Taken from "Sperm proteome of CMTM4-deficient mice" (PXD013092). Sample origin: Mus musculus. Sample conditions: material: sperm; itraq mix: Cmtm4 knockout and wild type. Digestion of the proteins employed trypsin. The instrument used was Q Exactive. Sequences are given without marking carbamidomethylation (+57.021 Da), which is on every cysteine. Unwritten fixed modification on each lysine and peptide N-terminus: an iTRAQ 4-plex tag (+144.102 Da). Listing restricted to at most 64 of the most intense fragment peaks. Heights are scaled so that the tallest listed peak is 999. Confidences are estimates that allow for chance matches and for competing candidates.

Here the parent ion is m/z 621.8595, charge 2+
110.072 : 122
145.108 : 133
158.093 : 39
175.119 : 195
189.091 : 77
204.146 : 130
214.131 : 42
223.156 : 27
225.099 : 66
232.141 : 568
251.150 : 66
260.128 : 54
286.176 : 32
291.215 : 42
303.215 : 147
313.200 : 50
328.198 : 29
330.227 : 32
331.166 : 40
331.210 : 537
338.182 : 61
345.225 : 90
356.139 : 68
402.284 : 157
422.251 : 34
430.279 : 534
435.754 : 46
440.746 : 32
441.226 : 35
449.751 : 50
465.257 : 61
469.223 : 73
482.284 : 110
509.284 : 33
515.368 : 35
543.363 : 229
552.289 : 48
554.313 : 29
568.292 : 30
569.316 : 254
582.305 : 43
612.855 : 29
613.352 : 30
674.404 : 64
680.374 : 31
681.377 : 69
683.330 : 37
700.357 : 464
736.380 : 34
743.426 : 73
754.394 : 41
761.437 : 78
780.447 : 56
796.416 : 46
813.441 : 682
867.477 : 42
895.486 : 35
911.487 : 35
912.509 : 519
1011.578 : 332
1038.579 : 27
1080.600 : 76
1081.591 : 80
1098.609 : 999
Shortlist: {"SVVLMSHLGR": 0.99}
Modified residues: only the fixed ones | Monoisotopic mass: 1241.7036 Da | Matched intensity: 76% | Backbone bonds with an ion: 9 of 9 | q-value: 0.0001 | Measured neutral mass: 1241.704 Da | Order taken from the database: none
Annotation: 110.072 immonium H | 145.108 whole tag | 158.093 y1-NH3 | 175.119 y1 | 204.146 a1 | 214.131 y2-H2O | 223.156 internal HL-CO | 225.099 internal SH | 232.141 b1 | 251.150 internal HL | 303.215 a2 | 313.200 b2-H2O | 328.198 y3-NH3 | 331.210 b2 | 338.182 internal SHL | 345.225 y3 | 356.139 internal MSH | 402.284 a3 | 430.279 b3 | 440.746 b7-H2O^2 | 449.751 b7^2 | 465.257 y4-NH3 | 469.223 internal LMSH | 482.284 y4 | 515.368 a4 | 543.363 b4 | 552.289 y5-NH3 | 569.316 y5 | 612.855 precursor-H2O^2 | 613.352 precursor-NH3^2 | 674.404 b5 | 683.330 y6-NH3 | 700.357 y6 | 743.426 b6-H2O | 761.437 b6 | 796.416 y7-NH3 | 813.441 y7 | 895.486 y8-NH3 | 912.509 y8 | 1011.578 b8